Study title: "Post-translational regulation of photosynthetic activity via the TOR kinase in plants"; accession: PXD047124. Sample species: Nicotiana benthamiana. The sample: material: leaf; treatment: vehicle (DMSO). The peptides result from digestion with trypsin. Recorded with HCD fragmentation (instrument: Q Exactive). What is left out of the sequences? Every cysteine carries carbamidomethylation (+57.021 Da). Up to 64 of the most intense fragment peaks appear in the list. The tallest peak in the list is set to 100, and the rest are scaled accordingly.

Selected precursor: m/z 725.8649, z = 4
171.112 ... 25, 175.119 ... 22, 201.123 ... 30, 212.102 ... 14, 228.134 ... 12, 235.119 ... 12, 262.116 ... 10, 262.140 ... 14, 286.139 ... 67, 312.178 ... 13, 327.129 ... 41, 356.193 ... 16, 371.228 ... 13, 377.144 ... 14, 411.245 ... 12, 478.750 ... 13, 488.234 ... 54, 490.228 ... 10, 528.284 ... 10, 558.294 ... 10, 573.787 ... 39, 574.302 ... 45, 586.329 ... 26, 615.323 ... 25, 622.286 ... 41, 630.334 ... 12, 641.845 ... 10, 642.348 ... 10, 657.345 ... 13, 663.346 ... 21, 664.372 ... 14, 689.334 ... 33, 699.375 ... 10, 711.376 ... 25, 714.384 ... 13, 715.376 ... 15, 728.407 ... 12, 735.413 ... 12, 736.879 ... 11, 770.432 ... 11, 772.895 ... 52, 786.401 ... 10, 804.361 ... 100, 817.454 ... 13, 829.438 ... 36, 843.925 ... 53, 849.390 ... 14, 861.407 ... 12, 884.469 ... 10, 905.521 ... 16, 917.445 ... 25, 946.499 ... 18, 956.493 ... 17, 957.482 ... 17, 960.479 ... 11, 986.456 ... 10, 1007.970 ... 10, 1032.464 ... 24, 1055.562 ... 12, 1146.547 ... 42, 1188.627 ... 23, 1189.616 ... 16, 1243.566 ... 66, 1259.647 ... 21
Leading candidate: GLDIPHVSHVINFDLPNDIDDYVHR (99%)
Modifications: none
Monoisotopic mass: 2899.4253 Da
Intensity explained: 52%
Bond coverage: 15 of 24
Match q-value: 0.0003
Residues the ladder does not order: G1-L2, I4-H9, I11-N12, P16-N17, D21-Y22
Ions assigned:
- 175.119: y1
- 312.178: y2
- 411.245: y3
- 689.334: y5
- 804.361: y6
- 917.445: y7
- 1032.464: y8
- 1243.566: y10
- 622.286: y10^2
- 171.112: b2
- 286.139: b3
- 956.493: b9
- 478.750: b9^2
- 1055.562: b10
- 528.284: b10^2
- 641.845: b12^2
- 715.376: b13^2
- 772.895: b14^2
- 829.438: b15^2
- 615.323: b6-18
- 212.102: PN internal
- 228.134: IN internal
- 235.119: PH internal
- 262.116: NF internal
- 327.129: PND internal
- 377.144: NFD internal
- 490.228: INFD internal
- 657.345: PHVSHV internal
- 642.348: b12^2 M+1